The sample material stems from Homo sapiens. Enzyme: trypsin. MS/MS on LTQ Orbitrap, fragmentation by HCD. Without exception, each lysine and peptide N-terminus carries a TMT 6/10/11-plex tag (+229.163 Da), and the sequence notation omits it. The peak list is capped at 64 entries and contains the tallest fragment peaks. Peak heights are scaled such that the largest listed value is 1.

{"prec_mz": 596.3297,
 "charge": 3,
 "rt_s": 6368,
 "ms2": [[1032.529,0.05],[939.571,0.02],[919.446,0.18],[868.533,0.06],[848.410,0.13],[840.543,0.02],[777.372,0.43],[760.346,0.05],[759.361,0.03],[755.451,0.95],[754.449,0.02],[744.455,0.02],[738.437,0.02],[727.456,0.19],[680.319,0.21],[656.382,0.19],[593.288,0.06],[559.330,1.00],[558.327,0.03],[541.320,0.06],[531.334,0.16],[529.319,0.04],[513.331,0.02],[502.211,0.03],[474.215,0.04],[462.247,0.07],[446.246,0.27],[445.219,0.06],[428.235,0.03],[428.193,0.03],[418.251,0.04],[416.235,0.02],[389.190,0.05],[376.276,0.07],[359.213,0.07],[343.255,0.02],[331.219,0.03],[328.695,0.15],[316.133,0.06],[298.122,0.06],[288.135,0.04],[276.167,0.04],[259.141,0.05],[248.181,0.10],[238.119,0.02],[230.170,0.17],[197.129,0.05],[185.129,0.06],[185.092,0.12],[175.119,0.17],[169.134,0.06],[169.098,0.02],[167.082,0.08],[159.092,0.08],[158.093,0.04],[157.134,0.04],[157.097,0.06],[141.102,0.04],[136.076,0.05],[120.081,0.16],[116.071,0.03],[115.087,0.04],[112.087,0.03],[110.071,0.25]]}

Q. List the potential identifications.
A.
  ESLPVIAAPSMWTR (99%)

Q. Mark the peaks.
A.
  559.330 b3
  755.451 b5
  777.372 y6
  446.246 b2
  680.319 y5
  727.456 a5
  656.382 b4
  919.446 y8
  175.119 y1
  230.170 whole tag
  531.334 a3
  848.410 y7
  185.092 PS internal
  167.082 PS-H2O internal
  159.092 imm. W
  359.213 b1
  462.247 y3
  593.288 y4
  298.122 PSM-H2O internal
  316.133 PSM internal
  169.134 PV-CO internal
  185.129 IA internal
  445.219 y3-NH3
  541.320 b3-H2O
  157.097 PS-CO internal
  868.533 b6
  1032.529 y9
  760.346 y6-NH3
  259.141 y2-NH3
  389.190 y6^2
  197.129 PV internal
  158.093 y1-NH3
  288.135 WT internal
  157.134 IA-CO internal
  141.102 AP-CO internal
  276.167 y2
  418.251 a2
  428.235 b2-H2O
  759.361 y6-H2O
  112.087 imm. R-NH3
  331.219 a1
  502.211 PSMW internal
  939.571 b7
  840.543 a6
  169.098 AP internal

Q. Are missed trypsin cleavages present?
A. The peptide contains none.

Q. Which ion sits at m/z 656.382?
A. What appears at m/z 656.382 is b4, namely the first 4 residues (ESLP), charge 1+.

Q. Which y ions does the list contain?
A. y1, y2, y3, y4, y5, y6, y7, y8 and y9.